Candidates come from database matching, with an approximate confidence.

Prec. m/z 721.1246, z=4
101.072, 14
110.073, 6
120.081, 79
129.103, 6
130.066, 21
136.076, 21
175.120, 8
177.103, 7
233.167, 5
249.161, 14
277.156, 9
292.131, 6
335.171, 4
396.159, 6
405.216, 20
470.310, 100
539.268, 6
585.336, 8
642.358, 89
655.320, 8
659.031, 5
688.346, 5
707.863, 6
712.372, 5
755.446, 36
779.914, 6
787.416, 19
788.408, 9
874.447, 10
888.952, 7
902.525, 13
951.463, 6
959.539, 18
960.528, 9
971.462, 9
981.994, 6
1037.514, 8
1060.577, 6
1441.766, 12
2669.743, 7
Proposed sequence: YLQYSPENPLHVPPWTGFIGDPVVR (fairly high)
Monoisotopic mass: 2880.4599 Da
Precursor error: +3.3 ppm
Matched intensity: 74%
Backbone bonds with an ion: 11 of 24
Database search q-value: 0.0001
Neutral mass: 2880.469 Da
Stretches of unproven order: Y1-L2, Y4-S5, P6-W15, P22-V24
Ion assignments: 175.120 -> y1+, 470.310 -> y4+, 585.336 -> y5+, 642.358 -> y6+, 755.446 -> y7+, 902.525 -> y8+, 959.539 -> y9+, 1060.577 -> y10+, 277.156 -> b2+, 405.216 -> b3+, 655.320 -> b5+, 712.372 -> y13-NH3++, 981.994 -> b17-NH3++, 249.161 -> a2+, 292.131 -> internal QY, 539.268 -> internal PPWTG, 688.346 -> internal PENPLH, 101.072 -> Q immonium, 110.073 -> H immonium, 120.081 -> F immonium, 136.076 -> Y immonium

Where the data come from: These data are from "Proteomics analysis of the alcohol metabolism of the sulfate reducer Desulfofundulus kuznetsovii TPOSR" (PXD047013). This sample is of Desulfofundulus sp. TPOSR origin. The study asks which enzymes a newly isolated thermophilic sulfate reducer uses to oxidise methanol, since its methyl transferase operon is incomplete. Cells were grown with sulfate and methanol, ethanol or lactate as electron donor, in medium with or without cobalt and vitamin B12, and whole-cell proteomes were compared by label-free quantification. Conditions of this sample: strain: TPOSR (DSM 110707); genome: GCF_011393055.1; material: cells; treatment: lactate (20 mM) as electron donor; time: mid-exponential phase. Digestion: trypsin. Measured on Orbitrap Exploris 480 (HCD).